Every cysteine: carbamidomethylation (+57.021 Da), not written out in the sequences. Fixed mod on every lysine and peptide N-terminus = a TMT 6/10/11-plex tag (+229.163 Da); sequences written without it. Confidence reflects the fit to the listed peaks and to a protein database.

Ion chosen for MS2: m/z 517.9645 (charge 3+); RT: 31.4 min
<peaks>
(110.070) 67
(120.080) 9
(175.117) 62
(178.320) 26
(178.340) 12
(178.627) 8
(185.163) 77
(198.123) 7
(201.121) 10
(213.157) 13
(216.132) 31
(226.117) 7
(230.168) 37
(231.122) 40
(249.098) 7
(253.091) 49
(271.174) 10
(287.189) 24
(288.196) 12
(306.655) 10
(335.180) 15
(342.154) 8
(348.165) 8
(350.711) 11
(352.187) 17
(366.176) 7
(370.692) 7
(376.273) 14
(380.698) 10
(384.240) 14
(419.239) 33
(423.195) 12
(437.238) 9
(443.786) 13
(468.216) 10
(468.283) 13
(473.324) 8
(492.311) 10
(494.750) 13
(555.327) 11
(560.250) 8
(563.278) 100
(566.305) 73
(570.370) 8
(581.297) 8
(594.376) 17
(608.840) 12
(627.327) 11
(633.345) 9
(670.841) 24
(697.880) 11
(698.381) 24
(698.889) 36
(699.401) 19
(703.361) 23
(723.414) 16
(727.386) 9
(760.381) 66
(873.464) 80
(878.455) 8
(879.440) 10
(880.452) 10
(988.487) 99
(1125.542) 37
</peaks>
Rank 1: GPPLEEQGALRR [0.90]
PTMs: only the fixed ones
Formula: C64[13C]4H115N20[15N]O20
Theoretical neutral mass: 1550.8732 Da
Error: -1.0 ppm
Measured neutral mass: 1550.872 Da
Residues whose order the peaks leave open: P3-L4, Q7-R11
Marked peaks:
175.117,y1
230.168,intact tag
287.189,b1
350.711,y6++
384.240,b2
555.327,y5-NH3
594.376,b4
633.345,y11++
723.414,b5

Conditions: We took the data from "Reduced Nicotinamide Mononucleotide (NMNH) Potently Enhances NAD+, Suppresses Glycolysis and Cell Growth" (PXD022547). The biological material was derived from Homo sapiens. The sample: material: cultured cells. Proteins were cut into peptides with trypsin. Mass spectrometer: Orbitrap Fusion Lumos. Fragmentation method: HCD.